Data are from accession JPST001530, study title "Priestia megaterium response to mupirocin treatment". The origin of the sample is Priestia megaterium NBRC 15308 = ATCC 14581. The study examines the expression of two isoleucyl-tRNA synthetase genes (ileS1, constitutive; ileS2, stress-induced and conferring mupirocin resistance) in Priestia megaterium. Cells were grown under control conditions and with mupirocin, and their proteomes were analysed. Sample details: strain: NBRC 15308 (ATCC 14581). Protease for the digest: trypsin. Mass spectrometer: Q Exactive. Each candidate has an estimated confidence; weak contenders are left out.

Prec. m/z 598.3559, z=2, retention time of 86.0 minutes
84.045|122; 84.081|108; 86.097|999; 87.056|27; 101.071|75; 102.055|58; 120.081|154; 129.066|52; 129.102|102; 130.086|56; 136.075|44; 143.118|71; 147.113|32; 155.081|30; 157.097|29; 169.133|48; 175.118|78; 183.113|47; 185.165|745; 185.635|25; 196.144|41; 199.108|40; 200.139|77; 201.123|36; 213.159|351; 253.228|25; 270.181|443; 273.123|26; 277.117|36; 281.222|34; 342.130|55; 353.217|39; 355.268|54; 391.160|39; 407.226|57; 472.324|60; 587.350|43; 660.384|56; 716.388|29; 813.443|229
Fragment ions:
175.118 → y1 +R
472.324 → y4 +ILA
587.350 → y5 +D
716.388 → y6 +E
813.443 → y7 +P
407.226 → y7++
213.159 → b2 +LV
270.181 → b3 +G
185.165 → a2
129.102 → VG-CO internal
157.097 → VG internal
342.130 → PED internal
84.045 → immonium E-H2O
86.097 → immonium L/I
102.055 → immonium E
Plausible peptides: {"LVGLPEDILAR": 0.99}
PTMs: none | Calculated monoisotopic mass: 1194.6972 Da | Precursor mass error: +0.0 ppm | Bonds covered: 7 of 10 | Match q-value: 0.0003 | Source protein: Energy-coupling factor transporter ATP-binding protein EcfA2 (BG04_2439, A0A0B6ARL4) | Protein positions: 131-141 | Organism: Priestia megaterium | Observed mass: 1194.697 Da